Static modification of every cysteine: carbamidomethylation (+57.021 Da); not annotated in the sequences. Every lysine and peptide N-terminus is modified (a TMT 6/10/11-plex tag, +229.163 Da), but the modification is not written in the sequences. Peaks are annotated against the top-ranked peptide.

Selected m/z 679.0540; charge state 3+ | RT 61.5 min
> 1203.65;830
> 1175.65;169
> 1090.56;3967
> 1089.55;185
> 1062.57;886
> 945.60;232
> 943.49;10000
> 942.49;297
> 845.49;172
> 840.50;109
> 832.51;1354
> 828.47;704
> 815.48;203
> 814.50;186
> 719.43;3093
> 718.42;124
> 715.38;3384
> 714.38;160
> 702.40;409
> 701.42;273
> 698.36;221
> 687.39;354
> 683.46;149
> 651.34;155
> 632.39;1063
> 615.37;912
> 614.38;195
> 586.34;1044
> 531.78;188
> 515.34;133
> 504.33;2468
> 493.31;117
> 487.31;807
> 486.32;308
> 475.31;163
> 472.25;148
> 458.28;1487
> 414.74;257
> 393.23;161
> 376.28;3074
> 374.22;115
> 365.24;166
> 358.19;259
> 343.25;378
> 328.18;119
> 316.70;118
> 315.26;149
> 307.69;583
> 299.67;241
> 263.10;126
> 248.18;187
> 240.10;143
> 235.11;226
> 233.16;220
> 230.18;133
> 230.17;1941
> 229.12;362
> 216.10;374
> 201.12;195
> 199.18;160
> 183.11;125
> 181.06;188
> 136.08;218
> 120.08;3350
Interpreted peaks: 376.28 = y1, 504.33 = y2, 632.39 = y3, 316.70 = y3++, 719.43 = y4, 832.51 = y5, 945.60 = y6, 343.25 = b1, 458.28 = b2, 586.34 = b3, 715.38 = b4, 828.47 = b5, 943.49 = b6, 1090.56 = b7, 1203.65 = b8, 486.32 = y2-H2O, 487.31 = y2-NH3, 614.38 = y3-H2O, 615.37 = y3-NH3, 701.42 = y4-H2O, 702.40 = y4-NH3, 814.50 = y5-H2O, 815.48 = y5-NH3, 698.36 = b4-NH3, 315.26 = a1, 687.39 = a4, 1062.57 = a7, 1175.65 = a8, 183.11 = LS-H2O internal, 201.12 = LS internal, 216.10 = SQ internal, 229.12 = LD internal, 235.11 = DF-CO internal, 263.10 = DF internal, 120.08 = immonium F, 230.17 = intact tag
Best match: LDQELDFILSQQK
Confidence: 99%
Close rivals: none in contention
Mods: only the fixed ones | Elemental formula: C86[13C]8H153N19[15N]2O28 | Precursor mass error: -0.1 ppm | Explained intensity: 90% | Bond coverage: 12 of 12 | Neutral mass: 2034.140 Da | Order not shown by the fragments: none

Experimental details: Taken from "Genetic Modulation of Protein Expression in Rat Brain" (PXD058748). Origin (species): Rattus norvegicus. The sample: material: whole brain. Protein digestion was performed with trypsin. Note that the data were acquired on Orbitrap Fusion with HCD fragmentation.